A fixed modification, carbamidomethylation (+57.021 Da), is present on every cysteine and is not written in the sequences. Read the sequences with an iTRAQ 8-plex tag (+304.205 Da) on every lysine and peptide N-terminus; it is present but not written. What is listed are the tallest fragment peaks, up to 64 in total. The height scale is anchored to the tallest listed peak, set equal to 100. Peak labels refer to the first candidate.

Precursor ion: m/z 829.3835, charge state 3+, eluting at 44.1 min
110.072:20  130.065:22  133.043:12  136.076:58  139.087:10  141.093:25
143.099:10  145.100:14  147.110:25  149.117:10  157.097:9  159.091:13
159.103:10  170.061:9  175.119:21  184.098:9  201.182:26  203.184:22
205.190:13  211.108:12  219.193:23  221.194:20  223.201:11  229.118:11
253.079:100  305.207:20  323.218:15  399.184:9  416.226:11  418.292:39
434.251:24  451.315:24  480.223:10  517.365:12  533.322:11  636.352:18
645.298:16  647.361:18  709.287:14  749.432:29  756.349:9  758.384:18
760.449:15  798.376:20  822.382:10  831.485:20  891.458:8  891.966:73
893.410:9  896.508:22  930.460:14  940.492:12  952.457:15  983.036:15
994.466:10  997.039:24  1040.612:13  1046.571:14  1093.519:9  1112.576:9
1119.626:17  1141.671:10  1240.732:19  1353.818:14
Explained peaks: 175.119: y1 +R; 480.223: y4 +SAM[Oxidation]; 709.287: y6 +ND; 822.382: y7 +L; 893.410: y8 +A; 994.466: y9 +T; 636.352: b3 +TET; 749.432: b4 +I; 896.508: b5 +F; 1112.576: b7 +TD; 416.226: y4-CH4SO; 645.298: y6-CH4SO; 758.384: y7-CH4SO; 930.460: y9-CH4SO; 133.043: immonium C(cam); 136.076: immonium Y
Peptide candidates:
- TETIFTDGCYTALNDSAM[Oxidation]R, very high, 99%
Calculated monoisotopic mass: 2485.1408 Da
Precursor error: -4.9 ppm
Intensity explained: 24%
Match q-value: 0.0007
Order not fixed by the main ion series: T1-T3, T6-D7, G8-Y10, N14-D15, S16-M18

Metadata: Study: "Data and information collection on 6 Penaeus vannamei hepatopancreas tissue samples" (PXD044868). The sample was sourced from Penaeus vannamei. The sample: material: hepatopancreas; treatment: white spot syndrome virus infection; time: 12 h post infection. Proteolytic enzyme: trypsin. MS instrument: Q Exactive HF.